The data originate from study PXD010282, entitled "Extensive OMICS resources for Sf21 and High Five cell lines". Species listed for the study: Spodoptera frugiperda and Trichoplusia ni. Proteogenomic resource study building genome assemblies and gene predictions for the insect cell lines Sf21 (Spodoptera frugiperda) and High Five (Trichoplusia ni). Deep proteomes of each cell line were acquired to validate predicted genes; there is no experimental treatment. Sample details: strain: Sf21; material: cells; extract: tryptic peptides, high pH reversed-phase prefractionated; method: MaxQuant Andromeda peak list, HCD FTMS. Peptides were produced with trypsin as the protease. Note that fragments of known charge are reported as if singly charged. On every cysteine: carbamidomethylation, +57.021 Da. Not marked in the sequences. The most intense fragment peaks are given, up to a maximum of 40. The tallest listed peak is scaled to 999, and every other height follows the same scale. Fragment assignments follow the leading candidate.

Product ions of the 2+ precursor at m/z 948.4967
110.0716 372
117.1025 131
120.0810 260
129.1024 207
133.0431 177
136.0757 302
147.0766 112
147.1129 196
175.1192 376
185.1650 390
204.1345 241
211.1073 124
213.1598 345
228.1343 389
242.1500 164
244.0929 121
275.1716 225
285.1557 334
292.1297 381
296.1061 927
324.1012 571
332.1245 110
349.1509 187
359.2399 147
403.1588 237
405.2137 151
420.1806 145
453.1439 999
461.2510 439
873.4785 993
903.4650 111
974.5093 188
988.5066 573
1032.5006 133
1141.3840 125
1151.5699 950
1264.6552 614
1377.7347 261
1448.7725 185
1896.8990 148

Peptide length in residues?
17 residues in total.

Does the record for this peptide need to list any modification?
Yes, this peptide carries deamidation on N9.

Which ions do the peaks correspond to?
175.1192 y1
359.2399 y3
873.4785 y8
988.5066 y9
1151.5699 y10
1264.6552 y11
1377.7347 y12
1448.7725 y13
228.1343 b2
285.1557 b3
211.1073 b2-NH3
292.1297 internal-GYA
349.1509 internal-QGY
405.2137 internal-GYAI
136.0757 Imm-Y

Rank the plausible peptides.
VQGYAIIYN[Deamidated]GQTVEALR [firm]